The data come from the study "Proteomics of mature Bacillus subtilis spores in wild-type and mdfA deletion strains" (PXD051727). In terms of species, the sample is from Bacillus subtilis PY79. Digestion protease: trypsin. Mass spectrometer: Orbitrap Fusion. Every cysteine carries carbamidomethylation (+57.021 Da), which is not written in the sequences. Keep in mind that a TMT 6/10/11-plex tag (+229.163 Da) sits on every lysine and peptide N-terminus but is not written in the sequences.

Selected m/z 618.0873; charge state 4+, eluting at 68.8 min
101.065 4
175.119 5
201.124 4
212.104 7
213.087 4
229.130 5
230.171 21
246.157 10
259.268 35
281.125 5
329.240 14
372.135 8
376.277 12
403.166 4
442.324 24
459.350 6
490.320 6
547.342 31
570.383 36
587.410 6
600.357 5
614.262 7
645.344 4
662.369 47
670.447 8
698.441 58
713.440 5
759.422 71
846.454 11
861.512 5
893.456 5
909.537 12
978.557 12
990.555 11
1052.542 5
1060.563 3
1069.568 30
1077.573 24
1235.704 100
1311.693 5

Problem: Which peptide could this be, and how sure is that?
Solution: VLQQPNCLEVTISPNGNK 90%

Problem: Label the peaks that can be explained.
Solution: 376.28 -> y1 +K, 490.32 -> y2 +N, 547.34 -> y3 +G, 329.24 -> b1 +V, 442.32 -> b2 +L, 570.38 -> b3 +Q, 698.44 -> b4 +Q, 909.54 -> b6 +PN, 1069.57 -> b7 +C, 1311.69 -> b9 +LE, 1052.54 -> b7-NH3, 670.45 -> a4, 372.14 -> internal-PNC, 403.17 -> internal-CLE, 614.26 -> internal-PNCLE, 230.17 -> intact tag